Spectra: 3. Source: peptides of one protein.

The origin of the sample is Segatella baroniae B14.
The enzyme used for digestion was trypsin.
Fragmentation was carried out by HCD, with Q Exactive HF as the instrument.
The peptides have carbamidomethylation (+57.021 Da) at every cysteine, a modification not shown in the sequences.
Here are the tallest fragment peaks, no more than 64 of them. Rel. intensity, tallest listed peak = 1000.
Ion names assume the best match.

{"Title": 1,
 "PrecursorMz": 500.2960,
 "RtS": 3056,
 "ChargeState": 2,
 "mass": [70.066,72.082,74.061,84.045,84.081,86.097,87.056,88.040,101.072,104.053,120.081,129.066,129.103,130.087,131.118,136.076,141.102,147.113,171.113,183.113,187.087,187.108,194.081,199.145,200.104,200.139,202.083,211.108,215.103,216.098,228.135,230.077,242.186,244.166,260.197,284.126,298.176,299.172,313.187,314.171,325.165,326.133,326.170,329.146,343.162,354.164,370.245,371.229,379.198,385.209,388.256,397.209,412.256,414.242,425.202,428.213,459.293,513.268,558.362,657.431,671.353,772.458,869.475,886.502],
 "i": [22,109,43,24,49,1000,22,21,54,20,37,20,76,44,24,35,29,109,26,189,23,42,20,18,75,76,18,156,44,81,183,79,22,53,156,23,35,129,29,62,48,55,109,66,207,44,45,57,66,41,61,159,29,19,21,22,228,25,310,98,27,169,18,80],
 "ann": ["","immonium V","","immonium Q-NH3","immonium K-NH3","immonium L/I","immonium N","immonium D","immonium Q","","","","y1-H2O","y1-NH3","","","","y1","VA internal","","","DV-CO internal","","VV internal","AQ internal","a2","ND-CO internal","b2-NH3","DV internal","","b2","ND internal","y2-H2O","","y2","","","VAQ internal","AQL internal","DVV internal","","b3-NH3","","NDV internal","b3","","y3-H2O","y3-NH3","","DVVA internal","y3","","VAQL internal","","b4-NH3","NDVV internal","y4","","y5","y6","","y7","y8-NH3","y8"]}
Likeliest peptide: LNDVVAQLK
Reliability: 99%

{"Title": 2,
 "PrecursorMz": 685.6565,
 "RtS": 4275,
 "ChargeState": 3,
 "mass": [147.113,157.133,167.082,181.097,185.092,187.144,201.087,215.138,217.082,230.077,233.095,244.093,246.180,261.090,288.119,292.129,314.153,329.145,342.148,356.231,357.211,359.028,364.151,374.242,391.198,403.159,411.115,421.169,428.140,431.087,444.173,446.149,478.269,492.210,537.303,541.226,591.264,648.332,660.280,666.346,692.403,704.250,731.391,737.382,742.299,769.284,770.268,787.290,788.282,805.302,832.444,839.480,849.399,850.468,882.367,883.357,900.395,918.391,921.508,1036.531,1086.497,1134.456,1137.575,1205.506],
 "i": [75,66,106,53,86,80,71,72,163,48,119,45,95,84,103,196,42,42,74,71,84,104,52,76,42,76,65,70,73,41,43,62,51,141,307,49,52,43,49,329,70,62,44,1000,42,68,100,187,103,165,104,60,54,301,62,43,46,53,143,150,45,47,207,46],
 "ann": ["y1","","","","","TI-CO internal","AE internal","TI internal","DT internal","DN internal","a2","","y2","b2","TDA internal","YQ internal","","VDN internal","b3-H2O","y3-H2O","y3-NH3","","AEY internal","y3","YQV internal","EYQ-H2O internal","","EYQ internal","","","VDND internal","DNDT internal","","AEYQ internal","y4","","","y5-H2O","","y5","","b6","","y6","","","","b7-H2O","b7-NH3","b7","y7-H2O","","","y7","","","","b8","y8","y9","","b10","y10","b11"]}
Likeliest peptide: EMVDNDTITDAIAEYQVK
Reliability: 99%

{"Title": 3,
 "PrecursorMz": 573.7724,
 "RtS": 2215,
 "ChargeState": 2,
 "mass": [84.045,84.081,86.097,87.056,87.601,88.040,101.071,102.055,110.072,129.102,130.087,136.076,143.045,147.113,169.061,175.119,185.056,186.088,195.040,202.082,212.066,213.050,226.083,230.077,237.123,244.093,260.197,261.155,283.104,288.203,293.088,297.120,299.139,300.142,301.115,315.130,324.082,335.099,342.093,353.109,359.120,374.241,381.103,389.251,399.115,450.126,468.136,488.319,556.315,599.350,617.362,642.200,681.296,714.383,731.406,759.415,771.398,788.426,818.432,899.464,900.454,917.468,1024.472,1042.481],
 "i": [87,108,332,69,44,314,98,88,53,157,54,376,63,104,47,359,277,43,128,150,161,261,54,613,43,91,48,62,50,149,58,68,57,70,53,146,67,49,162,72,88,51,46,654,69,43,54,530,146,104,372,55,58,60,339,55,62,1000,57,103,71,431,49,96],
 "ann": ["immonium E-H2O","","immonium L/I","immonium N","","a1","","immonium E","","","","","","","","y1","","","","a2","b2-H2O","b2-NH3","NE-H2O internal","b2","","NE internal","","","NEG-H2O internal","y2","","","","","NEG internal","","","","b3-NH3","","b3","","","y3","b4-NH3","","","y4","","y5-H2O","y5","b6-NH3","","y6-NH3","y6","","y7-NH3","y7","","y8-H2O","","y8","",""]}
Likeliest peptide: DNEGNEVTLR
Reliability: 99%

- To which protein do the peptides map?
  Phosphohexomutase (PBR_1766, D8DYE5).

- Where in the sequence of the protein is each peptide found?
  LNDVVAQLK (59-67), EMVDNDTITDAIAEYQVK (146-163), DNEGNEVTLR (284-293).

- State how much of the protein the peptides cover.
  The coverage comes to 37 of 320 residues, or 12%.